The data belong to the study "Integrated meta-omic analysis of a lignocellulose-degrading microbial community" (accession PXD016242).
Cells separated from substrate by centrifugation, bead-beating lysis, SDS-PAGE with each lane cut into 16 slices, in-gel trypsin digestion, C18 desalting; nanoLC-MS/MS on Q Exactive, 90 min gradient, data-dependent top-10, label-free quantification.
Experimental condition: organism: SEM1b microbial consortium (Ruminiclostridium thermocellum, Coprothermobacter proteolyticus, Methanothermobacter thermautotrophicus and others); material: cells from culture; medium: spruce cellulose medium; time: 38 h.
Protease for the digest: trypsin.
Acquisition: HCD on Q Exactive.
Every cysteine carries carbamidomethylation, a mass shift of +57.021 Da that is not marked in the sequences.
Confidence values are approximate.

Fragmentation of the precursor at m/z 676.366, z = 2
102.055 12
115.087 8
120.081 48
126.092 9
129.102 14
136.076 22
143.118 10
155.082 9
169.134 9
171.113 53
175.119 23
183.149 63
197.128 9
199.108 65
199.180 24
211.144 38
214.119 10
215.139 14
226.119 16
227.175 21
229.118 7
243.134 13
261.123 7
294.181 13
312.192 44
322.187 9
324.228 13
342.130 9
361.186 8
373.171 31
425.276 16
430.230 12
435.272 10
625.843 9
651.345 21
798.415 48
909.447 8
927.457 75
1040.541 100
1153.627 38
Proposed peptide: TPILEFSELFR (0.99)
Chemical formula: C64H98N14O18 | Calculated mass: 1350.7184 Da | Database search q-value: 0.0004 | Protein match: Histidine--tRNA ligase (hisS, B5Y8L3) | Protein positions: 40-50 | Protein's organism: Coprothermobacter proteolyticus | Measured neutral mass: 1350.717 Da
Matched peaks:
102.06: imm. E
120.08: imm. F
171.11: a2
175.12: y1
183.15: PI-CO internal
199.11: b2
199.18: IL-CO internal
211.14: PI internal
215.14: LE-CO internal
227.18: IL internal
243.13: LE internal
294.18: b3-H2O
312.19: b3
322.19: y2
324.23: PIL internal
425.28: b4
435.27: y3
625.84: y10^2
651.35: y5
798.42: y6
909.45: y7-H2O
927.46: y7
1040.54: y8
1153.63: y9